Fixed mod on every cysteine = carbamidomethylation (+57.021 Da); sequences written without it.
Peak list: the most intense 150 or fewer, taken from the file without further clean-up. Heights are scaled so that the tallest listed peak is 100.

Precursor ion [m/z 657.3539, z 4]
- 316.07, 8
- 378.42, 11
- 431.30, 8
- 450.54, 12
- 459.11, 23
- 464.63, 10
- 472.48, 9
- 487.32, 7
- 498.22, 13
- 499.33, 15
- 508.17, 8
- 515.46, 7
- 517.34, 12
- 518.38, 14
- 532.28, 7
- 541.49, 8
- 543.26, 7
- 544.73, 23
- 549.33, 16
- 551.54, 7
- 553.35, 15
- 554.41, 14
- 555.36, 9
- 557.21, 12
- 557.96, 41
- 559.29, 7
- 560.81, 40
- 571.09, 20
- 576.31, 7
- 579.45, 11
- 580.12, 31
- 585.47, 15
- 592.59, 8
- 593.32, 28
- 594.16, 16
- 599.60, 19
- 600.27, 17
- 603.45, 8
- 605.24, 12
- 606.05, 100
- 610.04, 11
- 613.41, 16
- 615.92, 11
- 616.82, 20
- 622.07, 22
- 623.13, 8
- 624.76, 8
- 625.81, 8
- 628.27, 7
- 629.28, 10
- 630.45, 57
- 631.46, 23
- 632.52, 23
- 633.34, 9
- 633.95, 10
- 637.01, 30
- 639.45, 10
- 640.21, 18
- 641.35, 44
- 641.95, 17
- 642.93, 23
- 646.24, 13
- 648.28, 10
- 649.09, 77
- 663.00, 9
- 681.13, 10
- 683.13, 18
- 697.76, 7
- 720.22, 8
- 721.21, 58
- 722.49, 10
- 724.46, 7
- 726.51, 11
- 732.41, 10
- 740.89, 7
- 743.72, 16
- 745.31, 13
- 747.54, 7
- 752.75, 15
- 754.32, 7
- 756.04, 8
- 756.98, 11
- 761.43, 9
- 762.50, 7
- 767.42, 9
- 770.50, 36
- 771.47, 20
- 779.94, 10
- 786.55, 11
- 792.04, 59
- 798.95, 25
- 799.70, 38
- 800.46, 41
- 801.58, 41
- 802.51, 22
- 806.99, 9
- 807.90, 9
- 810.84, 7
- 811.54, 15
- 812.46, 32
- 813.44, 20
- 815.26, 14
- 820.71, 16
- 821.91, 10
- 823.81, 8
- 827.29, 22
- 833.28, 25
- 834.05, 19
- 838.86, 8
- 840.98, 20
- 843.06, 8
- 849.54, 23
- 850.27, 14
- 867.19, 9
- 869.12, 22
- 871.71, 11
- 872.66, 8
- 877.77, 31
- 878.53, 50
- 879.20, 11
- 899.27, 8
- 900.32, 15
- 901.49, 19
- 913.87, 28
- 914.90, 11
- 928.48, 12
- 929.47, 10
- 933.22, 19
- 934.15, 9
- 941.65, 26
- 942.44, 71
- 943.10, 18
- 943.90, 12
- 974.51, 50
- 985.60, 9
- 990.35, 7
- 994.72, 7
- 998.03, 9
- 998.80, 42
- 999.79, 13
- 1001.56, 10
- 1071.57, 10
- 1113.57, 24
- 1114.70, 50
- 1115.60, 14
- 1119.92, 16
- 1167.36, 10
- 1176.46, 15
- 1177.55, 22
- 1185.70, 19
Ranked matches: unassigned

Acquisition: The sample derives from Mus musculus. The sample: strain: 4T1; material: extracellular vesicles; treatment: vehicle (cremophor); time: 72 h; medium: EV-depleted medium with 5% FBS. Data acquired on LTQ Orbitrap Elite. Fragment tolerance: 0.5 m/z.